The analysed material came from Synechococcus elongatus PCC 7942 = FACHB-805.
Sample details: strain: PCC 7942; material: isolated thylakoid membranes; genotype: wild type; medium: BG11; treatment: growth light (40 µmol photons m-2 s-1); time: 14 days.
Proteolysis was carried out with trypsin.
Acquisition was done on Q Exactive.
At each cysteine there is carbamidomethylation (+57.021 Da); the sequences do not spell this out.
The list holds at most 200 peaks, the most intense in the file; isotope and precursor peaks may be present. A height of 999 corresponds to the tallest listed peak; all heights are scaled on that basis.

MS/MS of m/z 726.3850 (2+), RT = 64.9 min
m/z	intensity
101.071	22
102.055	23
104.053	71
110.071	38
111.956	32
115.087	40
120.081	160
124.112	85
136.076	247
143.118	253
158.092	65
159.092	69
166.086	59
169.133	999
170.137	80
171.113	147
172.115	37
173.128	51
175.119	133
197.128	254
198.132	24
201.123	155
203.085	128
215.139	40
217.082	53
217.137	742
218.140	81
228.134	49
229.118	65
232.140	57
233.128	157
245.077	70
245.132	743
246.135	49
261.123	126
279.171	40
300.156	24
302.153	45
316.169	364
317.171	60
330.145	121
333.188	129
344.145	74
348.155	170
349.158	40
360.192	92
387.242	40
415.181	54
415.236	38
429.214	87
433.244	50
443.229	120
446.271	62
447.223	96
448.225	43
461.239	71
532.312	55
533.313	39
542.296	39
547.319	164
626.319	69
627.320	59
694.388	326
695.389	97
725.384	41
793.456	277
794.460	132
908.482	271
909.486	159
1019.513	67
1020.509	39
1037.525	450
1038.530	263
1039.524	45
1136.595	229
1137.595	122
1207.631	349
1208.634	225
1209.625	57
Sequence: LMAVEDVFTITGR (confidence 0.99)
Modifications: none | Molecular formula: C64H106N16O20S | Precursor mass error: +4.4 ppm | Matched intensity: 69% | Backbone bonds with an ion: 11 of 12 | Source protein: Elongation factor Tu (tuf, P33171) | Taxon: Synechococcus elongatus | Precursor neutral mass: 1450.755 Da | Cleavage: one end was not made by the enzyme | Residues the ladder does not order: L1-M2
Identified fragments:
immonium E: 102.055
immonium M: 104.053
immonium F: 120.081
internal AV-CO: 143.118
y1-NH3: 158.092
internal AV: 171.113
internal AV M+1: 172.115
y1: 175.119
internal TI-H2O: 197.128
internal TI-H2O M+1: 198.132
internal VE-CO: 201.123
internal MA: 203.085
internal TI: 215.139
internal ED-CO: 217.082
a2: 217.137
a2 M+1: 218.140
internal VE: 229.118
y2: 232.140
internal ED: 245.077
b2: 245.132
b2 M+1: 246.135
internal AVE: 300.156
internal MAV: 302.153
b3: 316.169
b3 M+1: 317.171
y3: 333.188
internal VED: 344.145
a4: 387.242
internal AVED: 415.181
b4: 415.236
y4: 446.271
y5: 547.319
y6: 694.388
y6 M+1: 695.389
y7: 793.456
y7 M+1: 794.460
y8: 908.482
y8 M+1: 909.486
y9-H2O: 1019.513
y9-H2O M+1: 1020.509
y9: 1037.525
y9 M+1: 1038.530
y10: 1136.595
y10 M+1: 1137.595
y11: 1207.631
y11 M+1: 1208.634